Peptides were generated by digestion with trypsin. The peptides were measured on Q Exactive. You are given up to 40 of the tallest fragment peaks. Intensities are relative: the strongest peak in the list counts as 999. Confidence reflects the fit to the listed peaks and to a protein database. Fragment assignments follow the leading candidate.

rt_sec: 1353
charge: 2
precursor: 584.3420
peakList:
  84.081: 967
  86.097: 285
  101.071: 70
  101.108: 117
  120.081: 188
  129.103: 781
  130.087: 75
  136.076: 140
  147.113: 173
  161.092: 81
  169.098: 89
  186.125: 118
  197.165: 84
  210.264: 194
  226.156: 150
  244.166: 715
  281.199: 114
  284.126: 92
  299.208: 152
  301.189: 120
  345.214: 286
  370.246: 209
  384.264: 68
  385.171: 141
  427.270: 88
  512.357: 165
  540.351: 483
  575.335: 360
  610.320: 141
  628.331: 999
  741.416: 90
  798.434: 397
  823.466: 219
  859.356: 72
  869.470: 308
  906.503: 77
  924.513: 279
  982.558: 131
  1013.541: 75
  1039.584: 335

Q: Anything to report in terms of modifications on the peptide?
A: None to report.

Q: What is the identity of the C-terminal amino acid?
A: K, lysine.

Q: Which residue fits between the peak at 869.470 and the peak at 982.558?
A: The interval measures 113.088 and matches leucine or isoleucine (L/I), residue mass 113.084.

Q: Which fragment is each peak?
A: 84.081 -> K-NH3 immonium; 86.097 -> L/I immonium; 101.108 -> a1; 129.103 -> y1-H2O; 130.087 -> y1-NH3; 147.113 -> y1; 169.098 -> b2-NH3; 186.125 -> b2; 226.156 -> y2-H2O; 244.166 -> y2; 281.199 -> b3-H2O; 284.126 -> internal-PAD; 299.208 -> b3; 345.214 -> y3; 370.246 -> b4; 385.171 -> internal-PADT; 427.270 -> b5; 512.357 -> a6; 540.351 -> b6; 575.335 -> precursor-H2O 2+; 610.320 -> y6-H2O; 628.331 -> y6; 741.416 -> y7; 798.434 -> y8; 823.466 -> b9; 869.470 -> y9; 906.503 -> b10-H2O; 924.513 -> b10; 982.558 -> y10; 1039.584 -> y11

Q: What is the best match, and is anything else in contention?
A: {"KGLAGIPADTPK": "99%"}

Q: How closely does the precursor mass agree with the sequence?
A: The mass error is +3.0 ppm, as the calculated m/z is 584.3402.

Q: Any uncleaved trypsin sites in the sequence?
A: Missed cleavages: 1; C-terminal to K1.

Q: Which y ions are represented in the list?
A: y1, y2, y3, y6, y7, y8, y9, y10 and y11.

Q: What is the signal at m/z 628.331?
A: The peak at m/z 628.331 is the ion y6, which here means the last 6 residues (PADTPK), charge 1+.